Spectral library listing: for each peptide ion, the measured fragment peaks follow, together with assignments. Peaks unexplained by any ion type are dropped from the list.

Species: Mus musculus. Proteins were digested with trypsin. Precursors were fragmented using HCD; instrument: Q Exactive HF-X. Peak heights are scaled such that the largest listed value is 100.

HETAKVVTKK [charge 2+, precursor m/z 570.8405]
110.072: 100 [Imm-H]
129.103: 95 [y_1-H2O]
497.788: 94 [b_9²⁺]
561.837: 81 [p-H2O²⁺]
267.109: 78 [b_2]
84.082: 39 [Imm-K-NH3]
874.579: 37 [y_8]
147.113: 33 [y_1]
376.256: 22 [y_3]
275.209: 21 [y_2]
239.115: 21 [a_2]
1003.618: 21 [y_9]
249.099: 21 [b_2-H2O]
230.150: 20 [internal-TK]
130.087: 19 [y_1-NH3]
765.428: 16 [b_7]
502.310: 10 [y_9²⁺]
358.246: 9 [y_3-H2O]
493.310: 9 [y_9-H2O²⁺]
994.575: 8 [b_9]
488.787: 8 [b_9-H2O²⁺]
Match confidence: 99%